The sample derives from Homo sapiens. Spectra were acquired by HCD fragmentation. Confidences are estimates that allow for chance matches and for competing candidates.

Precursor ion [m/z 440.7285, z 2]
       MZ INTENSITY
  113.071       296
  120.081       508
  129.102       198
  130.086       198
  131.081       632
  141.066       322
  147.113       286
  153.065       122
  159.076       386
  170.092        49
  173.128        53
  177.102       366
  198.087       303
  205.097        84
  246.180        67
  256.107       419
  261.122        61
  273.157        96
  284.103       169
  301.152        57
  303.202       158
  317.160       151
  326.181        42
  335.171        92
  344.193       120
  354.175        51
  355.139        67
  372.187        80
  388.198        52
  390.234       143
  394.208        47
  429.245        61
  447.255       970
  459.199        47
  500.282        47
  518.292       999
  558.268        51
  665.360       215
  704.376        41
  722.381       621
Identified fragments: 147.113 [y1 +K] | 246.180 [y2 +V] | 303.202 [y3 +G] | 390.234 [y4 +S] | 447.255 [y5 +G] | 518.292 [y6 +A] | 665.360 [y7 +F] | 722.381 [y8 +G] | 159.076 [b2 +GT] | 129.102 [y1-H2O] | 130.086 [y1-NH3] | 429.245 [y5-H2O] | 500.282 [y6-H2O] | 704.376 [y8-H2O] | 141.066 [b2-H2O] | 198.087 [b3-H2O] | 131.081 [a2] | 177.102 [internal GF-CO] | 205.097 [internal GF] | 301.152 [internal GSGV] | 120.081 [imm F]
Suggested sequence: GTGFAGSGVK (0.99)
Modifications: none
Chemical formula: C38H61N11O13
Monoisotopic mass: 879.4450 Da
Mass error: -2.9 ppm
Matched intensity: 76%
Taxon: Homo sapiens
Measured neutral mass: 879.442 Da